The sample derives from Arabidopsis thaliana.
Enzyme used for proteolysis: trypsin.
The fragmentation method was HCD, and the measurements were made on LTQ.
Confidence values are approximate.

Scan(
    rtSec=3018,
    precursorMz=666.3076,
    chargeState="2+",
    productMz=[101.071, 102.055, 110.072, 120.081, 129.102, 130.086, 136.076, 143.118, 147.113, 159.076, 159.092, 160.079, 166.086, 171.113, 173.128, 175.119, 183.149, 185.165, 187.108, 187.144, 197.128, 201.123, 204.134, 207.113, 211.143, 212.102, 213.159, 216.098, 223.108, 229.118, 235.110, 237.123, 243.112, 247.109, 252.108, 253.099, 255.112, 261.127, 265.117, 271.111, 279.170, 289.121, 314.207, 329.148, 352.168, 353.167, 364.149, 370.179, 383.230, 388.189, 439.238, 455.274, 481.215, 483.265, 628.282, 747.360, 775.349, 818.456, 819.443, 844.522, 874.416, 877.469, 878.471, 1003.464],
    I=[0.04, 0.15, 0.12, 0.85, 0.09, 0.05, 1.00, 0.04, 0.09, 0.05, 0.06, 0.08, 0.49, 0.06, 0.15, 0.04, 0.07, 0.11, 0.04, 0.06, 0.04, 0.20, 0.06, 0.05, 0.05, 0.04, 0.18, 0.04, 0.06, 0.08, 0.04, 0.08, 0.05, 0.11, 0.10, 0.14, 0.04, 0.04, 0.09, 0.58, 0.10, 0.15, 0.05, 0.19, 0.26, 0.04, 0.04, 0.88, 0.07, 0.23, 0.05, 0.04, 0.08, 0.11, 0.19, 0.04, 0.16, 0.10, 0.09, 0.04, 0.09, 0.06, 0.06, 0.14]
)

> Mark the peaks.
{"y1 +F": 166.086, "y2 +Y": 329.148, "b2 +HN": 252.108, "b4 +TQ": 481.215, "b5 +F": 628.282, "b6 +F": 775.349, "b7 +V": 874.416, "b8 +E": 1003.464, "a6": 747.360, "immonium Q": 101.071, "immonium E": 102.055, "immonium H": 110.072, "immonium F": 120.081, "immonium Y": 136.076}

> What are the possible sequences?
1. HNTQFFVEYF, probability 99%

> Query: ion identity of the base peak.
The identity of the m/z 136.076 peak is immonium Y: the immonium ion of tyrosine.